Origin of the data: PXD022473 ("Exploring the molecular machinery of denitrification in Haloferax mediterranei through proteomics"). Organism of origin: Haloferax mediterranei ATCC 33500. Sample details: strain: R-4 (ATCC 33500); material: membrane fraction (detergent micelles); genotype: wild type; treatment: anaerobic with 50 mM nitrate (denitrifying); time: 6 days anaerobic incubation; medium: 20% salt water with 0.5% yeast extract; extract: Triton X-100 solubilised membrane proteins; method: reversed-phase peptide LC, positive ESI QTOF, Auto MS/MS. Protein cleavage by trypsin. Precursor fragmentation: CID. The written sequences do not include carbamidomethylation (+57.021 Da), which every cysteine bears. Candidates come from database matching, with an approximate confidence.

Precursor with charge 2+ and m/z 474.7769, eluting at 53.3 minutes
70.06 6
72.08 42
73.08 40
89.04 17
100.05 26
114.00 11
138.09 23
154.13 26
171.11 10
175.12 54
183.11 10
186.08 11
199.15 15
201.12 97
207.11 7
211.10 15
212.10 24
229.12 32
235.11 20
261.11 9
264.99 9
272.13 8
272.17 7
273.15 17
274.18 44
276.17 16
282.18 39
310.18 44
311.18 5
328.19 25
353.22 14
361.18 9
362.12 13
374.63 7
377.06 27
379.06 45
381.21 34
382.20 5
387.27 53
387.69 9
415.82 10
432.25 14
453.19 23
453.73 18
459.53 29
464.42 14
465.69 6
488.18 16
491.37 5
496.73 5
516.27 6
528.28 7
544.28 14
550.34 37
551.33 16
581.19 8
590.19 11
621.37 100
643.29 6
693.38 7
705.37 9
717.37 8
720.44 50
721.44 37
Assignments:
175.12  y1 +R
274.18  y2 +V
387.27  y3 +L
550.34  y4 +Y
621.37  y5 +A
720.44  y6 +V
229.12  b2 +EV
328.19  b3 +V
211.10  b2-H2O
310.18  b3-H2O
381.21  b4-H2O
544.28  b5-H2O
201.12  a2
171.11  internal-VA
199.15  internal-VV
207.11  internal-AY-CO
235.11  internal-AY
72.08  imm V
Possible sequences:
  EVVAYLVR: 99%
PTMs: none; Calculated monoisotopic mass: 947.5440 Da; Mass error: -5.0 ppm; Explained intensity: 50%; Cleavages seen: 6 of 7; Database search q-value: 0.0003; Protein: Probable deoxyhypusine synthase (dhs, I3RA05); Precursor neutral mass: 947.539 Da; Order not fixed by the main ion series: E1-V2